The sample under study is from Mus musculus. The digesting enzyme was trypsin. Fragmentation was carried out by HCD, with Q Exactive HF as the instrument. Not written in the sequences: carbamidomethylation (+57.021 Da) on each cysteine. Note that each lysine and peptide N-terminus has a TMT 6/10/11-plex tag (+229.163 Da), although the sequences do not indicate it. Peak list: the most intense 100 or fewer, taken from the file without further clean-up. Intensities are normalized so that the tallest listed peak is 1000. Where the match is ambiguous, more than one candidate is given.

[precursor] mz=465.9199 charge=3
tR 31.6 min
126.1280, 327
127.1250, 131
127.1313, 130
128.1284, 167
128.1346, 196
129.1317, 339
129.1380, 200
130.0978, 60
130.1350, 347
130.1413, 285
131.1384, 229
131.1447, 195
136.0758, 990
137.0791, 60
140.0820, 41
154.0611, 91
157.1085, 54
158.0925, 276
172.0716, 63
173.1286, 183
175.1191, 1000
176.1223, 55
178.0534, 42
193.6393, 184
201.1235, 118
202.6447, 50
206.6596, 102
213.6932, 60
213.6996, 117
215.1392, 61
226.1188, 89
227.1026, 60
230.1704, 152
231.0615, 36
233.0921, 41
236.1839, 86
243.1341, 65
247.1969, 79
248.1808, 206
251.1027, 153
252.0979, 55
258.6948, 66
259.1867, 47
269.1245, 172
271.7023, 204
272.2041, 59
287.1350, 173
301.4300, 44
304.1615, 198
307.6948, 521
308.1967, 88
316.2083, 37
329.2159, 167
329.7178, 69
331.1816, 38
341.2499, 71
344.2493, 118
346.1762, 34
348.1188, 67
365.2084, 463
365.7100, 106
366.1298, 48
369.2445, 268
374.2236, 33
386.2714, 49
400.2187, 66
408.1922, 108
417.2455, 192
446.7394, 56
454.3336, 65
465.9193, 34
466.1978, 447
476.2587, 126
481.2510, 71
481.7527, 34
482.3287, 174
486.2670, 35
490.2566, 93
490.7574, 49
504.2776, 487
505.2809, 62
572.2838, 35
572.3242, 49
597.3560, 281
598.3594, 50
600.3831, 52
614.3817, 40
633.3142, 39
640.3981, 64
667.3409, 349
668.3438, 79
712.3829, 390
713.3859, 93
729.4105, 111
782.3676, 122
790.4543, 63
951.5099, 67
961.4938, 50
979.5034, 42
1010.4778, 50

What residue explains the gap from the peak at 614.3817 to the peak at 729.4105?
The gap amounts to 115.0288; the matching residue is aspartate (D) at residue mass 115.0269.

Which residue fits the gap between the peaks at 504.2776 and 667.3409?
Subtraction gives 163.0633, which matches the residue mass of tyrosine (Y) (163.0633).

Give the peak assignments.
126.1280 -> tag reporter, 127.1250 -> tag reporter, 127.1313 -> tag reporter, 128.1284 -> tag reporter, 128.1346 -> tag reporter, 129.1317 -> tag reporter, 129.1380 -> tag reporter, 130.1350 -> tag reporter, 130.1413 -> tag reporter, 131.1384 -> tag reporter, 131.1447 -> tag reporter, 136.0758 -> Y immonium, 137.0791 -> Y immonium iso1, 157.1085 -> y1-H2O, 158.0925 -> y1-NH3, 173.1286 -> internal-SL-CO, 175.1191 -> y1, 176.1223 -> y1 iso1, 193.6393 -> b1^2, 201.1235 -> internal-SL, 215.1392 -> internal-LE-CO, 230.1704 -> intact tag, 231.0615 -> internal-DD, 233.0921 -> internal-YS-H2O, 243.1341 -> internal-LE, 251.1027 -> internal-YS, 287.1350 -> y2-NH3, 304.1615 -> y2, 307.6948 -> b3^2, 308.1967 -> b3^2 iso1, 348.1188 -> internal-DYS-H2O, 365.2084 -> b4^2, 365.7100 -> b4^2 iso1, 366.1298 -> internal-DYS, 386.2714 -> b1, 400.2187 -> y3-NH3, 417.2455 -> y3, 446.7394 -> b5^2, 465.9193 -> parent^3, 481.2510 -> b6-H2O^2, 481.7527 -> b6-H2O^2 iso1, 482.3287 -> b2-NH3, 486.2670 -> y4-H2O, 490.2566 -> b6^2, 490.7574 -> b6^2 iso1, 504.2776 -> y4, 505.2809 -> y4 iso1, 597.3560 -> b3-NH3, 598.3594 -> b3-NH3 iso1, 614.3817 -> b3, 667.3409 -> y5, 668.3438 -> y5 iso1, 712.3829 -> b4-NH3, 713.3859 -> b4-NH3 iso1, 729.4105 -> b4, 782.3676 -> y6, 951.5099 -> a6, 961.4938 -> b6-H2O, 979.5034 -> b6, 1010.4778 -> y8

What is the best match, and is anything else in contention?
RLDDYSLER (0.99)

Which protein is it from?
Voltage-dependent P/Q-type calcium channel subunit alpha-1A (Cacna1a, P97445), residues 2086 to 2094.

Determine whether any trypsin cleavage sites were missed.
Cleavage was missed after R1, for a total of 1.

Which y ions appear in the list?
y1, y2, y3, y4, y5, y6 and y8.